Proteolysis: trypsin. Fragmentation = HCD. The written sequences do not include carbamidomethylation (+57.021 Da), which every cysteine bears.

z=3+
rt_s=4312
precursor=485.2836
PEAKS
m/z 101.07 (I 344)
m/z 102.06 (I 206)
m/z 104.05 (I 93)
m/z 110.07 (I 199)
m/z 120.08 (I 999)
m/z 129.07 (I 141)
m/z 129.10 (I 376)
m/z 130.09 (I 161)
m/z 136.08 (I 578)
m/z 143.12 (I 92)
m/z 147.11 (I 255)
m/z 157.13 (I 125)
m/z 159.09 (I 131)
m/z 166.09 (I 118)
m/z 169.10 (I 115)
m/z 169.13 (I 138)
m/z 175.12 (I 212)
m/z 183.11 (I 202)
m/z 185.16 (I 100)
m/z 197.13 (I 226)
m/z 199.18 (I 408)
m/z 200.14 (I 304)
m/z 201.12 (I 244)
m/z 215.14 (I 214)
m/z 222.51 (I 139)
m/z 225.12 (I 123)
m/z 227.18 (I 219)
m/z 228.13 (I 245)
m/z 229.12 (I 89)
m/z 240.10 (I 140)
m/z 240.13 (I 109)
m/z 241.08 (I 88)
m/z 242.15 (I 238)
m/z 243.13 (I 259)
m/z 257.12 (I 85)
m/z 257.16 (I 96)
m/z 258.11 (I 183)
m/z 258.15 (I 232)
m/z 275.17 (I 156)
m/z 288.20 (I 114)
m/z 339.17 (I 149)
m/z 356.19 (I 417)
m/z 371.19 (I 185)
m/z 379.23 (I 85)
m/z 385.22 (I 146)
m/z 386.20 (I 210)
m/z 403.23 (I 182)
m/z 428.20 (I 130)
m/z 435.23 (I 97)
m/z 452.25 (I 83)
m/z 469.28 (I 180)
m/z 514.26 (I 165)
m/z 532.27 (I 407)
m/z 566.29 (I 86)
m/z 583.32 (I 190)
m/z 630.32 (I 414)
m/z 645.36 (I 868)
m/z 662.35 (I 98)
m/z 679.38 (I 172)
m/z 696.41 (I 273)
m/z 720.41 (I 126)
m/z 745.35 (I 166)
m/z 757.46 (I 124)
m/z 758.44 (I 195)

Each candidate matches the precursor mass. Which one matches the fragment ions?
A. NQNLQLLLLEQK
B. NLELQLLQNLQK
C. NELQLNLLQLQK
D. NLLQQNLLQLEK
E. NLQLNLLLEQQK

Result: E, NLQLNLLLEQQK. Matched b and y ions stand at 2 for A, 3 for B, 2 for C, 3 for D and 11 for E.

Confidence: secure, 99%
Peaks accounted for: y1 = 147.11, y2 = 275.17, y3 = 403.23, y4 = 532.27, y5 = 645.36, y6 = 758.44, b2 = 228.13, b3 = 356.19, b4 = 469.28, b5 = 583.32, b6 = 696.41, y1-H2O = 129.10, y1-NH3 = 130.09, y2-H2O = 257.16, y2-NH3 = 258.15, y3-H2O = 385.22, y3-NH3 = 386.20, y4-H2O = 514.26, b3-NH3 = 339.17, b4-NH3 = 452.25, b5-NH3 = 566.29, b6-NH3 = 679.38, a2 = 200.14, int LEQ = 371.19, immonium Q = 101.07, immonium E = 102.06